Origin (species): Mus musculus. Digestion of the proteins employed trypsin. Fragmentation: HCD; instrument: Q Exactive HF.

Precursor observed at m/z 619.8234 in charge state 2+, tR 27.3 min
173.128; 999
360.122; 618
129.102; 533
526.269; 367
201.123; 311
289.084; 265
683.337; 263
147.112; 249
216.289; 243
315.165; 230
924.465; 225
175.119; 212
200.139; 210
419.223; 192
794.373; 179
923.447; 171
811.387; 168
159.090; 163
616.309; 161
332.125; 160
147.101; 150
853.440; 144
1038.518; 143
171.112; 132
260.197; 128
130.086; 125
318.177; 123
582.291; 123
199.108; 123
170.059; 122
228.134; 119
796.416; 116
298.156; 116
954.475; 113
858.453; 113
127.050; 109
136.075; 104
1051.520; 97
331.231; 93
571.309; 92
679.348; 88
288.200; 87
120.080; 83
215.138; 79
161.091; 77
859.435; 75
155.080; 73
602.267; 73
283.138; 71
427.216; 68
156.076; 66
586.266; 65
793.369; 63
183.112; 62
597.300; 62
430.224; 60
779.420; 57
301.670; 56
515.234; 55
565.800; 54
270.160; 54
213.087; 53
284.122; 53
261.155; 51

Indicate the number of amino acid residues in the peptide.
Length: 11 residues.

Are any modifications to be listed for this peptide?
No modifications to list.

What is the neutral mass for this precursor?
First m/z − 1.00728, then × 2: 1237.632 Da.

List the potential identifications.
{"SLNLQTYTGNK": "almost certain, 99%"}

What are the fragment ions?
129.102	y1-H2O
130.086	y1-NH3
136.075	imm Y
147.112	y1
173.128	a2
183.112	b2-H2O
201.123	b2
261.155	y2
315.165	b3
318.177	y3
419.223	y4
582.291	y5
683.337	y6
794.373	y7-NH3
811.387	y7
1038.518	y9

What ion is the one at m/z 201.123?
m/z 201.123 represents b2, namely the first 2 residues (SL), charge 1+.

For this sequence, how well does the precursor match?
+1.6 ppm, based on a calculated m/z of 619.8224.